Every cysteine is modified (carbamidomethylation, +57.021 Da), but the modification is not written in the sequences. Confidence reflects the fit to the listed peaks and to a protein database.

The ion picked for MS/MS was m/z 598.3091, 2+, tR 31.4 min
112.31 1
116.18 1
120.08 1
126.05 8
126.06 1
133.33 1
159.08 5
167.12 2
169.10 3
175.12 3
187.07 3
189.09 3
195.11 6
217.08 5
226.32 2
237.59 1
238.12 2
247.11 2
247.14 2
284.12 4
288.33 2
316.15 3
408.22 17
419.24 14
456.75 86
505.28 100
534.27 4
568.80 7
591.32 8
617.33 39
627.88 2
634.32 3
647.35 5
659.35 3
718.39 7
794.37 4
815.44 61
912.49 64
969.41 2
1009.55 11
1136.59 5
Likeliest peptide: DAPPPAIDFPR
Conf.: 99%
Chemical formula: C55H82N14O16
Calculated monoisotopic mass: 1194.6033 Da
Precursor mass error: +0.3 ppm
Matched intensity: 80%
Protein: tRNA N6-adenosine threonylcarbamoyltransferase (tsaD, A0A0D8FXS1)
What each peak is: {"y1": 175.12, "y3": 419.24, "y4": 534.27, "y5": 647.35, "y6": 718.39, "y7": 815.44, "y7(2+)": 408.22, "y8": 912.49, "y8(2+)": 456.75, "y9": 1009.55, "y9(2+)": 505.28, "b2": 187.07, "b3": 284.12, "a2": 159.08, "PP-CO internal": 167.12, "AP internal": 169.10, "PP internal": 195.11, "PPPAID internal": 591.32, "imm F": 120.08}

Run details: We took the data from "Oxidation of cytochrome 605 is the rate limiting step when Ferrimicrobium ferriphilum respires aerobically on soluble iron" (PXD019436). The specimen is from Ferrimicrobium acidiphilum DSM 19497. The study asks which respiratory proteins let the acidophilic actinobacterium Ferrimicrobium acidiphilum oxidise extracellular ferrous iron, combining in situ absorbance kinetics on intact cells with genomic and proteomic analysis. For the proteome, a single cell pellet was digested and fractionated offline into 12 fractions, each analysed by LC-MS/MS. Sample details: strain: DSM 19497; material: cells. Digestion was done with trypsin. Instrument: Orbitrap Fusion, HCD.